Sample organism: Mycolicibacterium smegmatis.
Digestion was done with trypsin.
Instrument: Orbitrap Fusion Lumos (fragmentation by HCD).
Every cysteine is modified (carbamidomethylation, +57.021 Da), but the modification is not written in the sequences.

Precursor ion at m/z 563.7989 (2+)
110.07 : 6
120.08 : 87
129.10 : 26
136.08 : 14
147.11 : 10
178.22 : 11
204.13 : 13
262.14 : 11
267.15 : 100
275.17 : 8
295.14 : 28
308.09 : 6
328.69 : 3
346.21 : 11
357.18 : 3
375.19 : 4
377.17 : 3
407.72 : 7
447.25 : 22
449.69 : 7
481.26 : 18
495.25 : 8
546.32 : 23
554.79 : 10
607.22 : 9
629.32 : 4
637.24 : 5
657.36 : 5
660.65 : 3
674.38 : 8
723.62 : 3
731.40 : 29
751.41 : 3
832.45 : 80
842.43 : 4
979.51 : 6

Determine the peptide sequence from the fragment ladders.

Precursor record: m/z 563.7989 | charge 2+ | neutral mass 1125.583 Da.

The y-ion series, read from the C-terminus, with a start of 19.018 (water plus a proton):
y1 147.11: +128.09 = K
y2 204.13: +57.02 = G
y3 275.17: +71.04 = A
y4 346.21: +71.04 = A
y5 447.25: +101.04 = T
y6 546.32: +99.07 = V
y7 674.38: +128.06 = Q
y8 731.40: +57.02 = G
y9 832.45: +101.05 = T
y10 979.51: +147.06 = F
Going from the last y ion to the whole peptide (MH+): 147.08 = F

Result: FFTGQVTAAGK, 1125.582 Da (calculated).

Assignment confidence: high
Peaks accounted for:
imm F 120.08
y1-H2O 129.10
y1 147.11
y2 204.13
a2 267.15
y3 275.17
b2 295.14
y7-H2O^2 328.69
y4 346.21
y9-H2O^2 407.72
y5 447.25
y10-H2O^2 481.26
y6 546.32
precursor-H2O^2 554.79
y7-NH3 657.36
y7 674.38
y8 731.40
y9 832.45
y10 979.51